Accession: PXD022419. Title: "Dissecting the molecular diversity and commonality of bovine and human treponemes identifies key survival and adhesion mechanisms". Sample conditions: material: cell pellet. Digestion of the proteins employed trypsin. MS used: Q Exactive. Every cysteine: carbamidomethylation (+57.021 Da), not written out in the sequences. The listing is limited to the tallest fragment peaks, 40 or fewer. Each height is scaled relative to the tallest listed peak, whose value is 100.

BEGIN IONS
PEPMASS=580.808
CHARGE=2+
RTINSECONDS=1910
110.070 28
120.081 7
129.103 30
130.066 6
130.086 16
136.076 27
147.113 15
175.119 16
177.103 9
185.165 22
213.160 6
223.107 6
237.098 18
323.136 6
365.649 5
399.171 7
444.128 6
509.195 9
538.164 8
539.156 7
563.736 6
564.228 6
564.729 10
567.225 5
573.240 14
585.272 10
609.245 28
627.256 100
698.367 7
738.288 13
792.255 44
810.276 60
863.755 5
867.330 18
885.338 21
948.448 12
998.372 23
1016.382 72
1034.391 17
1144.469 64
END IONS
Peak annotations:
ion	m/z
y1 +R	175.119
y5	585.272
y6 +L	698.367
y8 +SY	948.448
b2 +VL	213.160
a2	185.165
imm H	110.070
imm Y	136.076
Plausible peptides:
  VLSYLGHTDR | 0.90
Modified residues: none
Elemental formula: C51H81N15O16
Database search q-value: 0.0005